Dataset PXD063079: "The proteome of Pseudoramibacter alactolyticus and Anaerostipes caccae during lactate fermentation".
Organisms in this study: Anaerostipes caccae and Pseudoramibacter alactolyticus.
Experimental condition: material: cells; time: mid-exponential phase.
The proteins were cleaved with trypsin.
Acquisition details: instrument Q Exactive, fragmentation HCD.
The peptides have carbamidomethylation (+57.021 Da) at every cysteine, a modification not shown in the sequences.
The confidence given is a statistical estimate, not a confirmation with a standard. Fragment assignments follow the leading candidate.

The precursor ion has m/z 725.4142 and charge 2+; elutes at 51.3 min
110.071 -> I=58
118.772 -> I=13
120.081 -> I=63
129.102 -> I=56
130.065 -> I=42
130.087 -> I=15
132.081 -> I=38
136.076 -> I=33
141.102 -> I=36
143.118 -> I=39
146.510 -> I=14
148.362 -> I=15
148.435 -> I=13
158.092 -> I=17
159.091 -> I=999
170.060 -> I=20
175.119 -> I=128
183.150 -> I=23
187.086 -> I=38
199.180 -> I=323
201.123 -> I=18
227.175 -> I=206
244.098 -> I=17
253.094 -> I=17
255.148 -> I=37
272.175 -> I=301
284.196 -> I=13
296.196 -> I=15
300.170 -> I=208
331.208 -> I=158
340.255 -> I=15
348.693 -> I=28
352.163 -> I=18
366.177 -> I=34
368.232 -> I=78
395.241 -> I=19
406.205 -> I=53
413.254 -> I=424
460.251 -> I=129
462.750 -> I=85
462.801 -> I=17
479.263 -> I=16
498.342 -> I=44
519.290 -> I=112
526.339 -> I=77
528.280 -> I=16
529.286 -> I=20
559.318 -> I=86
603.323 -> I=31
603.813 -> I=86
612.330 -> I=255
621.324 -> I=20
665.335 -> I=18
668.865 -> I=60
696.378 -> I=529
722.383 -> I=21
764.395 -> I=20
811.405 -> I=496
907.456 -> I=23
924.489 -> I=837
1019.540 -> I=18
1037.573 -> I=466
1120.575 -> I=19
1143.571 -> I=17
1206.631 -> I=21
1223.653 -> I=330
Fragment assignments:
  175.12 y1 +R
  331.21 y3 +GV
  460.25 y4 +E
  559.32 y5 +V
  696.38 y6 +H
  348.69 y6 2+
  811.41 y7 +D
  406.21 y7 2+
  924.49 y8 +L
  462.75 y8 2+
  1037.57 y9 +I
  519.29 y9 2+
  1223.65 y10 +W
  612.33 y10 2+
  668.87 y11 2+ +L
  227.18 b2 +LL
  413.25 b3 +W
  526.34 b4 +I
  158.09 y1-NH3
  907.46 y8-NH3
  1206.63 y10-NH3
  603.32 y10-H2O 2+
  603.81 y10-NH3 2+
  395.24 b3-H2O
  199.18 a2
  498.34 a4
  253.09 int DH
  272.18 int LW-CO
  300.17 int LW
  352.16 int DHV
  366.18 int LDH
  479.26 int ILDH
  528.28 int WILD
  110.07 Imm-H
  159.09 Imm-W
Sequences that fit: {"LLWILDHVEGVR": "99%"}
Theoretical neutral mass: 1448.8140 Da | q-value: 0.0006 | Order not shown by the fragments: G10-V11